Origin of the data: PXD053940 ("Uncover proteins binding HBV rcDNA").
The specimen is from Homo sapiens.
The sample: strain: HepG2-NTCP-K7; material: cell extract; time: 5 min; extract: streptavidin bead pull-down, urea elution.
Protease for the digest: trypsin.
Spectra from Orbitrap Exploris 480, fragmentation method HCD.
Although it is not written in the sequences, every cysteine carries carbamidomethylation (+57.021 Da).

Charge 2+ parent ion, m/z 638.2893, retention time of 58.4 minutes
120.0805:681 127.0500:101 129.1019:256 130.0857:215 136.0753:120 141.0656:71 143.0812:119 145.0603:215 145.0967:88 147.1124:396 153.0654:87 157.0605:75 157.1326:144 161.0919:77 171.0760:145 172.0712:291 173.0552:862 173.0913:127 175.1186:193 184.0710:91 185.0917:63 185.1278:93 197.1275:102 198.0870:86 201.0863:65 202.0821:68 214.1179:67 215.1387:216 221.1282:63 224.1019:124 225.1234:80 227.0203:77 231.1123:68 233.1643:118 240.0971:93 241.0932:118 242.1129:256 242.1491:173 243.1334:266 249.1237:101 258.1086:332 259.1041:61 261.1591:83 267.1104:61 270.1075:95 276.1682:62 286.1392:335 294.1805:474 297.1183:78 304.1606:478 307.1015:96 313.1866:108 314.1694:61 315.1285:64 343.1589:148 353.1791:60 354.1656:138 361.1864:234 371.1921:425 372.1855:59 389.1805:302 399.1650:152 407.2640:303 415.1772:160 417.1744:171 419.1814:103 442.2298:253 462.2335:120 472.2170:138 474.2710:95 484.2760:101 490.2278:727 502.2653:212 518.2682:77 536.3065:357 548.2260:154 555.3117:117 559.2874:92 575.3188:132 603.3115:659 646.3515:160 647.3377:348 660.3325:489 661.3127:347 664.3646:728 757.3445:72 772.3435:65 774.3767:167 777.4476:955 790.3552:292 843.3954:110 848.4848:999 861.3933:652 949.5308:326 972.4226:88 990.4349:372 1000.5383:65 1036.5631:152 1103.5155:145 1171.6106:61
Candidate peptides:
- [+43.0058]-ELEAELEDER - 90%
Precursor mass error: +1.1 ppm
Bond coverage: 8 of 9
From protein: Myosin-10 (MYH10, P35580)
Protein positions: 1600-1609
Taxon: Homo sapiens
Order not fixed by the main ion series: E7-D8
Explained peaks: b1 = 173.0552 | y7 = 861.3933 | y2 = 304.1606 | y8 = 990.4349 | y5 = 661.3127 | b2 = 286.1392 | y6 = 790.3552 | a1 = 145.0603 | y1 = 175.1186 | b3 = 415.1772 | y4 = 548.2260 | y9 = 1103.5155 | y6-H2O = 772.3435 | int. LEA = 314.1694